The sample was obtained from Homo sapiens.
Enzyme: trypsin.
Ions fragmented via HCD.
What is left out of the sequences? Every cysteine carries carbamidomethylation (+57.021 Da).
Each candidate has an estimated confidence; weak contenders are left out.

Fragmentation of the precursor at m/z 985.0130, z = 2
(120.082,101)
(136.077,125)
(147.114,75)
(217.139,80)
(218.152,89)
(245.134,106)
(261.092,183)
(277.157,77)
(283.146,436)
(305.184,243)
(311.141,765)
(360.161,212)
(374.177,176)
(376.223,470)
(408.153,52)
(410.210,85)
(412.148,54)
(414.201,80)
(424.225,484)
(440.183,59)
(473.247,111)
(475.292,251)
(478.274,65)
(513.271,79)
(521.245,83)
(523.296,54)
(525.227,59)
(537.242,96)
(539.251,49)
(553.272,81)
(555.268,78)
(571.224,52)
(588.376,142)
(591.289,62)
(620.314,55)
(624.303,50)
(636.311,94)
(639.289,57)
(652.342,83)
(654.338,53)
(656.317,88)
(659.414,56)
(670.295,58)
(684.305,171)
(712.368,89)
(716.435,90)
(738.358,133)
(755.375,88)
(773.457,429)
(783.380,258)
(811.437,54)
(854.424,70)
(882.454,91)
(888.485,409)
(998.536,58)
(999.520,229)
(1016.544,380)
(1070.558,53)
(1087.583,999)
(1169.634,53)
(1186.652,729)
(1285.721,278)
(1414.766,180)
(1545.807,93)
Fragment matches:
147.11  y1
218.15  y2
305.18  y3
376.22  y4
475.29  y5
588.38  y6
659.41  y7
716.44  y8
773.46  y9
888.49  y10
1016.54  y11
1087.58  y12
1186.65  y13
1285.72  y14
1414.77  y15
1545.81  y16
311.14  b2
424.23  b3
555.27  b4
684.31  b5
783.38  b6
882.45  b7
998.54  y11-H2O
999.52  y11-NH3
1070.56  y12-NH3
1169.63  y13-NH3
283.15  a2
656.32  a5
217.14  int. LM-CO
245.13  int. LM
261.09  int. ME
277.16  int. YL
360.16  int. MEV
374.18  int. LME
414.20  int. VAQD
473.25  int. LMEV
537.24  int. YLME
120.08  F immonium
136.08  Y immonium
Peptide call: FYLMEVVAQDGGALVASAK
Probability correct: 0.99
Other contenders: none found
Precursor mass error: +4.5 ppm
Explained intensity: 84%